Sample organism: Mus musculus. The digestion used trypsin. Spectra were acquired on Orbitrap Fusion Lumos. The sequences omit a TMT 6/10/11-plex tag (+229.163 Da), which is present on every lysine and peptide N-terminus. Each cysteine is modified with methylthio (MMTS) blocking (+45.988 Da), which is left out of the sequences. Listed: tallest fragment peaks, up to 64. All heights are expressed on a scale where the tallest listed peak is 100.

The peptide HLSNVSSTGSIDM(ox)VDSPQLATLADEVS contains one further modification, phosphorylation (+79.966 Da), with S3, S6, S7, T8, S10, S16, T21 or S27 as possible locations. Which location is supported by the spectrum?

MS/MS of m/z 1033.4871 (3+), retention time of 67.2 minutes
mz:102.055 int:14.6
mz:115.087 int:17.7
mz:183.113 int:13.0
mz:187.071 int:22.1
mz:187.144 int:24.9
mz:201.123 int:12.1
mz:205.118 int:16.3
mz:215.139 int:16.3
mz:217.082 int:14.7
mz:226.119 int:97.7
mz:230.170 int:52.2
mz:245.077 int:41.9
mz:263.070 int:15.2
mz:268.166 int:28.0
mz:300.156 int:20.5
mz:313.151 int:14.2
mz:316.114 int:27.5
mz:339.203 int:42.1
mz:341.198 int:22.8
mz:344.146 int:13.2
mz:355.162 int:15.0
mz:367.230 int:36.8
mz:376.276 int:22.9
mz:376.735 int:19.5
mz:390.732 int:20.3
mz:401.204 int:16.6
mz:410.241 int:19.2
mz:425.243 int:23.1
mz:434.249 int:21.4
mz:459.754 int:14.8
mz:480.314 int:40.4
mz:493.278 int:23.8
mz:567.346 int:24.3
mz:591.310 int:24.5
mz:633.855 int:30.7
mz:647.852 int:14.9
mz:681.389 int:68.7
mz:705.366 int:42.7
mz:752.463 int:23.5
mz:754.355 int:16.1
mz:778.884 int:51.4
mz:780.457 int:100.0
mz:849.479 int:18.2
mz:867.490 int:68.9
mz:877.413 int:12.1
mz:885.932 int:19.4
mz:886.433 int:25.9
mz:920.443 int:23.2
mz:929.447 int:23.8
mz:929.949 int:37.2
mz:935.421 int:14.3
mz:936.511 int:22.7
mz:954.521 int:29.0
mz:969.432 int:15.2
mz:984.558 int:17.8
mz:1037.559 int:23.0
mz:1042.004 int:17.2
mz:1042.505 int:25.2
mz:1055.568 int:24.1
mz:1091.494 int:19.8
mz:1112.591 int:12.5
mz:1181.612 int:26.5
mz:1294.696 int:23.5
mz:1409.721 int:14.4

Placement on S10 fits b8+ at 1055.568 and b9+ at 1112.591; placement on T8 does not. b7+ at 954.521, b8+ at 1055.568 and b9+ at 1112.591 can be matched with the modification on S10, but not with it on S7. Putting the modification on S10 matches b6+ at 867.490, b7+ at 954.521 and b8+ at 1055.568; putting it on S6 does not. The site is S10, and the peptide is written HLSNVSSTGS(ph)IDM(ox)VDSPQLATLADEVS.

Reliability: 99%
Fragment matches: 780.457 [b5+], 226.119 [internal-PQ], 867.490 [b6+], 681.389 [b4+], 230.170 [intact tag], 778.884 [b13-H3PO4++], 705.366 [b12-H3PO4++], 339.203 [internal-PQL], 245.077 [internal-DE], 480.314 [b2+], 929.949 [b16-H3PO4++ 13C], 367.230 [b1+], 954.521 [b7+], 316.114 [internal-ADE], 1181.612 [b10-H3PO4+], 886.433 [b15-H3PO4++ 13C], 1042.505 [b18-H3PO4++ 13C], 187.144 [internal-TL-CO], 591.310 [b10-H3PO4++], 567.346 [b3+], 1055.568 [b8+], 929.447 [b16-H3PO4++], 752.463 [a5+], 1294.696 [b11-H3PO4+], 425.243 [b6-H2O++], 1037.559 [b8-H2O+], 341.198 [b4++], 936.511 [b7-H2O+], 187.071 [internal-AD], 434.249 [b6++], 300.156 [internal-LAD], 390.732 [b5++], 885.932 [b15-H3PO4++], 410.241 [internal-PQLA], 849.479 [b6-H2O+], 1042.004 [b18-H3PO4++], 401.204 [internal-TLAD], 205.118 [y2+], 215.139 [internal-TL], 754.355 [b12++], 263.070 [internal-DM(ox)], 969.432 [b16-H2O++], 647.852 [b11-H3PO4++], 217.082 [internal-DE-CO], 102.055 [immonium E], 1409.721 [b12-H3PO4+], 313.151 [internal-SPQ], 344.146 [internal-DEV], 183.113 [internal-LS-H2O], 1112.591 [b9+], 877.413 [b14++], 201.123 [internal-LS]